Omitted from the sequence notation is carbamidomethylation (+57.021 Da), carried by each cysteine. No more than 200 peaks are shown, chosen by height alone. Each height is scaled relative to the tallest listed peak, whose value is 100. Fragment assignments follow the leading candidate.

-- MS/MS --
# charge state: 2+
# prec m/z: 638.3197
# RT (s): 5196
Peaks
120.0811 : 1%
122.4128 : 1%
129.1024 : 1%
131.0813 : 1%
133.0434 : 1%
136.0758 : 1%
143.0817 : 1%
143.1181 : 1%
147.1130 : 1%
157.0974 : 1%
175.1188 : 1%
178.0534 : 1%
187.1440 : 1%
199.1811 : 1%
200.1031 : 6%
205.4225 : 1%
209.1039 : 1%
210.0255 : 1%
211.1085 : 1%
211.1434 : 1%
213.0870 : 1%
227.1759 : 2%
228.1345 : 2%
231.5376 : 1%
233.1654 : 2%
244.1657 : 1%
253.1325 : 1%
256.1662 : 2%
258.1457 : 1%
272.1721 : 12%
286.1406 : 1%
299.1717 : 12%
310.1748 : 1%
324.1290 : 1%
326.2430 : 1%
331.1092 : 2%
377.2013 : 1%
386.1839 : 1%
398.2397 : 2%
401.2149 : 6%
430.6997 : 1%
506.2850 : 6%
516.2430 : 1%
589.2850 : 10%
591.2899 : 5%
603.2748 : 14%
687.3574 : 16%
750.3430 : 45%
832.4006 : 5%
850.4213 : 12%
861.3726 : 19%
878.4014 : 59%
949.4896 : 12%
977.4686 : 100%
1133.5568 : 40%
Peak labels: imm(F) = 120.0811, internal-GV-CO = 129.1024, b(1) = 143.0817, internal-GV = 157.0974, y(1) = 175.1188, b(2) = 200.1031, internal-VQ = 228.1345, internal-GVV = 256.1662, y(2) = 272.1721, b(3) = 299.1717, b(4) = 398.2397, y(3) = 401.2149, y(7)-H2O^2+ = 430.6997, y(4) = 516.2430, y(5) = 603.2748, y(6) = 750.3430, y(7)-NH3 = 861.3726, y(7) = 878.4014, y(8) = 977.4686, y(10) = 1133.5568
Ranked matches:
1. [+43.0058]-VGVVQFSDEPR | medium
Observed mass: 1274.625 Da

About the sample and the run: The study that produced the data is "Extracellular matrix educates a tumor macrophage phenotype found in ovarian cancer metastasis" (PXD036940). Organism(s): Homo sapiens. Experimental condition: clinical group: ovarian cancer metastasis; extract: ECM enrichment, urea solubilization, trypsin digest. The peptides come from proteins digested with trypsin. The experiment used Q Exactive as its mass spectrometer.